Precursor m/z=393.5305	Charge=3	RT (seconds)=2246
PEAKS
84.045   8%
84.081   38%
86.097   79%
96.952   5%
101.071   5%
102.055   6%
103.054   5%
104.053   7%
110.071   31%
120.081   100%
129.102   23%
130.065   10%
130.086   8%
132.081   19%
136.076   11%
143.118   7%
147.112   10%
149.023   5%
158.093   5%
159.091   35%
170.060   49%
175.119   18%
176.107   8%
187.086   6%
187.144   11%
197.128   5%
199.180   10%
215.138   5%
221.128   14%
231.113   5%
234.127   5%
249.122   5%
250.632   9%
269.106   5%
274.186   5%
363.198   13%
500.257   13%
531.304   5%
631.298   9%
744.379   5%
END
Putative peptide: WFTLMHSTR, probability 95%
Modifications: none
Elemental formula: C54H79N15O13S
Calculated monoisotopic mass: 1177.5702 Da
Order not fixed by the main ion series: W1-T3, S7-T8
Matched peaks: {"86.097": "imm(L/I)", "104.053": "imm(M)", "110.071": "imm(H)", "120.081": "imm(F)", "158.093": "y1-NH3", "159.091": "imm(W)", "175.119": "y1", "187.144": "int. TL-CO", "197.128": "int. TL-H2O", "215.138": "int. TL", "221.128": "int. FT-CO", "231.113": "int. FT-H2O", "249.122": "int. FT", "250.632": "y4^2+", "269.106": "int. MH", "363.198": "y3", "500.257": "y4", "631.298": "y5", "744.379": "y6"}

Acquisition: The enzyme used for digestion was trypsin. Spectra were acquired by HCD fragmentation.